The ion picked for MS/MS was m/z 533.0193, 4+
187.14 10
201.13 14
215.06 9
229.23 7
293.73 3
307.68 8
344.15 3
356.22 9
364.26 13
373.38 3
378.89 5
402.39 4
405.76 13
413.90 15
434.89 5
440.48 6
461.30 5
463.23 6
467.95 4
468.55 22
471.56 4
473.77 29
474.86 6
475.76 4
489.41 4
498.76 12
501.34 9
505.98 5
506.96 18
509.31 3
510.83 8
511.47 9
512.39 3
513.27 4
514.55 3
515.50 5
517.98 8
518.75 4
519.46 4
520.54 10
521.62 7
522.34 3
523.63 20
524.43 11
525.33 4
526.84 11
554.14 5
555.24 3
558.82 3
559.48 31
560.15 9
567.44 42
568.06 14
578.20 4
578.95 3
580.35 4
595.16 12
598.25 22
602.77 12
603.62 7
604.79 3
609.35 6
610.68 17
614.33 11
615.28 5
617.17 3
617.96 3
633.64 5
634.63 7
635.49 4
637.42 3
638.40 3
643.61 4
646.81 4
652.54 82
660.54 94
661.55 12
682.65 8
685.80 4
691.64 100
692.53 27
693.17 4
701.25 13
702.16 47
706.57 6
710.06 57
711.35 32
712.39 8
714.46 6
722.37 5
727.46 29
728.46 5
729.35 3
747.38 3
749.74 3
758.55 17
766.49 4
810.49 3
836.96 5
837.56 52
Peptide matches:
1) HSMELLVDAPMDM[Oxidation]GLGIKR, 65%
2) HSMELLVDAPM[Oxidation]DMGLGIKR, 35%
These differ only in where the modification sits.
Ion assignments for the first candidate:
  356.22 b3 or b6^2
  405.76 b7^2
  498.76 b9^2
  511.47 y14^3
  567.44 y10^2
  598.25 b5
  602.77 y11^2
  652.54 b18^3
  660.54 y12^2
  710.06 y13^2
  711.35 b6
  712.39 b6+i
  810.49 b7

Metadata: The study's record names Bathymodiolus thermophilus and Bathymodiolus azoricus. Sample conditions: material: gill tissue. Cleaved with trypsin. Expect fragment mass errors of up to 0.5 m/z.